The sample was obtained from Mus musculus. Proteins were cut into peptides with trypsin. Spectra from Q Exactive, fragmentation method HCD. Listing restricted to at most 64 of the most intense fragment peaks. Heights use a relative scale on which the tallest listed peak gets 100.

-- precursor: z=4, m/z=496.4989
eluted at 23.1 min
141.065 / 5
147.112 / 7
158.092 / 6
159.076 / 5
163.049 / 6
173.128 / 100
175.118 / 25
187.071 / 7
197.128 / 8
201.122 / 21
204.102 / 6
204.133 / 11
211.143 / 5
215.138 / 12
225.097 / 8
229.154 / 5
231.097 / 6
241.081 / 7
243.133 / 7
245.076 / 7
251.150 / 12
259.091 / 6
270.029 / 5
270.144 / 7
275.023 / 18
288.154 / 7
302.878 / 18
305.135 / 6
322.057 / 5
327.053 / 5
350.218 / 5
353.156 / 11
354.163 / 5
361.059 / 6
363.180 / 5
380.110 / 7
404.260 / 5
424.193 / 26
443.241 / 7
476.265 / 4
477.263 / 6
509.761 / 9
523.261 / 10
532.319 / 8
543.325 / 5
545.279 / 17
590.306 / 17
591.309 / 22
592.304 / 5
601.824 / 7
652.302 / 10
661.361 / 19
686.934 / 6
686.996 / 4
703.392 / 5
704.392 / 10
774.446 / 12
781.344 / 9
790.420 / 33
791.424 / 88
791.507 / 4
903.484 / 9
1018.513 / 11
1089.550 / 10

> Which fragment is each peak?
y1-NH3+ (158.092), y1+ (175.118), b2+ (225.097), b3+ (353.156), y3+ (404.260), b4+ (424.193), y7-H2O++ (443.241), y8++ (509.761), b5+ (523.261), y4+ (532.319), y9++ (545.279), y10++ (601.824), b6+ (652.302), y5+ (661.361), y6+ (774.446), b7+ (781.344), y7+ (903.484), y8+ (1018.513), y9+ (1089.550)

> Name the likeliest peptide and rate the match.
HSQAVEELADQ[Deamidated]LEQTKR (confidence 99%)

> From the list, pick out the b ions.
b2, b3, b4, b5, b6 and b7.

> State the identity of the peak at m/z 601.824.
m/z 601.824, ion y10++, the last 10 residues (LADQLEQTKR), charge 2+.